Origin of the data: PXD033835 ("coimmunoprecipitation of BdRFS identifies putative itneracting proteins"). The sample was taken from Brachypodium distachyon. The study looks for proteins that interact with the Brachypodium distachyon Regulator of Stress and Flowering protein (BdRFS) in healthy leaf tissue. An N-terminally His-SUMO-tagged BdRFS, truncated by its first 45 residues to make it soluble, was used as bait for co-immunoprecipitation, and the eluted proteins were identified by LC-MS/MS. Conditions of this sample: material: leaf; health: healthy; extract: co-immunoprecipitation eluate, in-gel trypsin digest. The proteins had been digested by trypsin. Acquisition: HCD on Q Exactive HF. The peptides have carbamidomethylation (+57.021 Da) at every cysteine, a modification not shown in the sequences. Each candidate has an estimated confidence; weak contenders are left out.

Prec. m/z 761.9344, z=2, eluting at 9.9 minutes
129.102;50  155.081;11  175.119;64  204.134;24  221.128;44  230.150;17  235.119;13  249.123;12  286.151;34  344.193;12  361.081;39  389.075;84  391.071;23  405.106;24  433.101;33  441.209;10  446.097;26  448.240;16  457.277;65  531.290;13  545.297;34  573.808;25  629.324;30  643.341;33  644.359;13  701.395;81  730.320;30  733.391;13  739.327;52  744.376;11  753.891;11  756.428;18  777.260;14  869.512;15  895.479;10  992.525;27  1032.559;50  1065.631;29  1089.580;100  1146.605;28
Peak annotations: y5 (457.277); y1-H2O (129.102); y7 (643.341); y11 (1065.631); b11-NH3^2+ (573.808); y2 (204.134); y8 (756.428); b2 (230.150); y9 (869.512); b3 (344.193); b4-NH3 (441.209)
Sequence: TKNNPVLIGEPGVGK [0.80]; else TKNNPVIIGEPGVGK [0.15]
Measured neutral mass: 1521.854 Da